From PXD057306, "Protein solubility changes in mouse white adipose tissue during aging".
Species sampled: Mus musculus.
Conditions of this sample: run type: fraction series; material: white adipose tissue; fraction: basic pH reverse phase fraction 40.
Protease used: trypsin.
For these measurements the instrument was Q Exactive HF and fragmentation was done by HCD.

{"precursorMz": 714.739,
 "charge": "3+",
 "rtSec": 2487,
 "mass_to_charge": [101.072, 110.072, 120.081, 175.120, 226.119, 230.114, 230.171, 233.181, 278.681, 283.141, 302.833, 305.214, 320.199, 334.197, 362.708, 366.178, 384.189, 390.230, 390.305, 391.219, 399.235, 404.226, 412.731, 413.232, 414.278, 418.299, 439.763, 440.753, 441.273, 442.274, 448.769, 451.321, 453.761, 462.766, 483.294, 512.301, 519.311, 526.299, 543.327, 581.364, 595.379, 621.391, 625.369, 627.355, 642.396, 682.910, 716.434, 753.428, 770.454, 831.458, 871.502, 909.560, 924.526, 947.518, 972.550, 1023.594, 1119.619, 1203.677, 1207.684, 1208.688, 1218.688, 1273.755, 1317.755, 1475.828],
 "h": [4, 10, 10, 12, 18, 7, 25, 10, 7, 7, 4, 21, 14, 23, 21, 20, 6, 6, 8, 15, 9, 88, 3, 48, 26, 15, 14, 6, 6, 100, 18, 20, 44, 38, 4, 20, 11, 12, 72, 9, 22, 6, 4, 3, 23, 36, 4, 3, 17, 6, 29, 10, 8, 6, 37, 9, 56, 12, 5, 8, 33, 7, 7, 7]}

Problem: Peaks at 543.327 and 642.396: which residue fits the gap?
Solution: For a gap of 99.069, the match is valine (V), with residue mass 99.068.

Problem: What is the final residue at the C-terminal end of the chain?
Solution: Arginine, written R.

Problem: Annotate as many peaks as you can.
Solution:
ion	m/z
immonium Q	101.072
immonium H	110.072
immonium F	120.081
y1	175.120
int(PQ)	226.119
int(TQ)	230.114
int(PQG)	283.141
cleaved tag	305.214
b3²⁺	334.197
b4²⁺	362.708
int(PQGT)	384.189
b5-H2O²⁺	404.226
b5²⁺	413.232
a1	414.278
b1	442.274
b6-H2O²⁺	453.761
b6²⁺	462.766
b7²⁺	512.301
y5-NH3	526.299
y5	543.327
y6-NH3	625.369
b9-H2O²⁺	627.355
y6	642.396
y7-NH3	753.428
y7	770.454
y8	871.502
b6	924.526
b15-NH3²⁺	947.518
y9	972.550
b7	1023.594
y10	1119.619
y11	1218.688
y12	1317.755
y14	1475.828

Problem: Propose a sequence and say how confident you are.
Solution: {"(+304.21)-HPQGTVVFTTQVPTLGR": "99%"}